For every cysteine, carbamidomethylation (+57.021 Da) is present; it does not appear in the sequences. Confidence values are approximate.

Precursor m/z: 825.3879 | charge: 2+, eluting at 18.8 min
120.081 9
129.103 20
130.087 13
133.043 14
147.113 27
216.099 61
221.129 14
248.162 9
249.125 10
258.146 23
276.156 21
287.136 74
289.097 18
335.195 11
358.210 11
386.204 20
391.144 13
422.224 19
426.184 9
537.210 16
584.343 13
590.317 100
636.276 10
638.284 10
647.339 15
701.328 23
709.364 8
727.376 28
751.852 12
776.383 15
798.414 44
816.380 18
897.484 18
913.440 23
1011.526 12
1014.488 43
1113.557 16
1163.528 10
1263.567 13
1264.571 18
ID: FTCQVTHEGNTVEK
Reliability: confident, 99%
Other possibilities: -
Modifications: only the fixed ones | Chemical formula: C69H108N20O25S | Calculated mass: 1648.7515 Da | Intensity explained: 61% | Bonds covered: 10 of 13 | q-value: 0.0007 | Termini: one end was not made by the enzyme
Peak identities:
  120.081 F immonium
  129.103 y1-18
  130.087 y1-17
  133.043 C(cam) immonium
  147.113 y1
  216.099 NT internal
  221.129 a2
  249.125 b2
  258.146 y2-18
  276.156 y2
  289.097 CQ internal
  391.144 b3-18
  537.210 b4
  590.317 y5
  647.339 y6
  701.328 y12^2+
  751.852 y13^2+
  776.383 y7
  816.380 precursor-18^2+
  913.440 y8
  1014.488 y9
  1113.557 y10

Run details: The origin of the sample is Homo sapiens. The protease used was trypsin. MS2 spectra: HCD, acquired on Q Exactive.